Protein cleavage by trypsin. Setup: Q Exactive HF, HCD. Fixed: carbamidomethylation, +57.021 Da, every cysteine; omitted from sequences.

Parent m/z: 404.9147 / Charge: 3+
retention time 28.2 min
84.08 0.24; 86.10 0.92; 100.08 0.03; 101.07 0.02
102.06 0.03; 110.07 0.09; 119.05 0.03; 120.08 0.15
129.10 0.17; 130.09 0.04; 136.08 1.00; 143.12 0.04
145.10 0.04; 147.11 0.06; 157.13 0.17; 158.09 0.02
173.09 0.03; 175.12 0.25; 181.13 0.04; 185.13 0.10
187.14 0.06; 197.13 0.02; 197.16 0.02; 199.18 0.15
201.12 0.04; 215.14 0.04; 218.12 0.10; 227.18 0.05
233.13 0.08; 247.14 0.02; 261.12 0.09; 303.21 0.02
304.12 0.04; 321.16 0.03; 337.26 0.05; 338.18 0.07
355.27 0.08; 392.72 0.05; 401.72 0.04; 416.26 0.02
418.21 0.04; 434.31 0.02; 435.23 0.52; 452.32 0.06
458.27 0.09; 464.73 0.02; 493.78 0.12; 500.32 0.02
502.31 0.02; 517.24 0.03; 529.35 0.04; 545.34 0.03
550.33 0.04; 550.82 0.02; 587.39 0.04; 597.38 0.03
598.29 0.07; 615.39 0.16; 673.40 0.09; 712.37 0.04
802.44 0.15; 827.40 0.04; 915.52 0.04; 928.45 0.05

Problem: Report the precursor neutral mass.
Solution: 1211.722 Da, which is the difference m/z − 1.00728 multiplied by 3.

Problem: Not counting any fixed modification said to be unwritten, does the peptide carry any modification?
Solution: None.

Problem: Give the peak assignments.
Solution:
175.12 → y1
303.21 → y2
545.34 → y4
673.40 → y5
802.44 → y6
401.72 → y6(2+)
915.52 → y7
458.27 → y7(2+)
493.78 → y8(2+)
550.33 → y9(2+)
227.18 → b2
158.09 → y1-17
392.72 → y6-18(2+)
199.18 → a2
84.08 → K-17 immonium
86.10 → L/I immonium
101.07 → Q immonium
102.06 → E immonium

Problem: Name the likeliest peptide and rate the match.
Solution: ILALEQELKR
ID confidence: 0.99

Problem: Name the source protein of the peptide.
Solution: cGMP-dependent protein kinase (pdam_00006435, A0A3M6UYC1, Pocillopora damicornis), residues 52 to 61; it is shared, with other genes numbering 1.

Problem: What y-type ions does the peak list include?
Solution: y1, y2, y4, y5, y6, y7, y8 and y9.

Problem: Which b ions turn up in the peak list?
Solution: b2.